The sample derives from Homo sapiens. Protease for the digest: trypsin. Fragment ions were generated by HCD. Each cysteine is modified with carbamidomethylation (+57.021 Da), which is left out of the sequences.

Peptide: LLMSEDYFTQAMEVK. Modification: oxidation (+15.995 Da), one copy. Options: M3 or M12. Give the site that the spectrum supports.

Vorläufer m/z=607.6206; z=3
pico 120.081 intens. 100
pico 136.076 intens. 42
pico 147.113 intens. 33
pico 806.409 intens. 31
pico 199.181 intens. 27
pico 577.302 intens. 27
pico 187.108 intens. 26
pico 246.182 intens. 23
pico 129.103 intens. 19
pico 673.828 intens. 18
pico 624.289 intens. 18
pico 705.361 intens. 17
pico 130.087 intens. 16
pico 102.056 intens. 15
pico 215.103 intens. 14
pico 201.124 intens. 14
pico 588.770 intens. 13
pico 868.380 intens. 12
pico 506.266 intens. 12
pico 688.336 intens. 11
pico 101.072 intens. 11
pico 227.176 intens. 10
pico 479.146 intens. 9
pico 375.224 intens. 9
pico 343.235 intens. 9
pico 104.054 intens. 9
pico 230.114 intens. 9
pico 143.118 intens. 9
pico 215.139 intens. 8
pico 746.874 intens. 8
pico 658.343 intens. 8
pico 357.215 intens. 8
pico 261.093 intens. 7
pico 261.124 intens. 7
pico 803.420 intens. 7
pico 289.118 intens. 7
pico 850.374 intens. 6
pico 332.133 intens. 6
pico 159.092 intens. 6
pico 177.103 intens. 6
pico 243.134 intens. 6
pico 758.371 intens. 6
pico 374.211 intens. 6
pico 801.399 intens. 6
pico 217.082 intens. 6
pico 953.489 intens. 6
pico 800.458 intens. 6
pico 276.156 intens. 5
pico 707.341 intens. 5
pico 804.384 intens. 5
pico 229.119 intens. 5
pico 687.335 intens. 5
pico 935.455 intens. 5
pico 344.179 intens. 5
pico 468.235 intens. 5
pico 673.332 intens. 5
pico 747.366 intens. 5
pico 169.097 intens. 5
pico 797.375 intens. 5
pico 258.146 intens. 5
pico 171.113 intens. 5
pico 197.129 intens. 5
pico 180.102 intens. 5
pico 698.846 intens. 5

On the basis of y5 at 577.302, y6 at 705.361 and y7 at 806.409, the site that fits is M3, not M12. Result: site M3, LLM[Oxidation]SEDYFTQAMEVK.

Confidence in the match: 99%
Fragment matches: 101.07: imm(Q), 102.06: imm(E), 104.05: imm(M), 120.08: imm(F), 129.10: y1-H2O, 130.09: y1-NH3, 136.08: imm(Y), 147.11: y1, 199.18: a2, 201.12: internal EV-CO, 217.08: internal SE, 227.18: b2, 229.12: internal EV, 230.11: internal TQ, 246.18: y2, 261.09: internal ME, 344.18: y6-H2O++, 357.22: y3-H2O, 374.21: b3, 375.22: y3, 468.24: y8-H2O++, 479.15: internal M[Oxidation]SED, 506.27: y4, 577.30: y5, 688.34: y6-NH3, 705.36: y6, 804.38: b7-CH4SO, 806.41: y7, 850.37: b7-H2O, 868.38: b7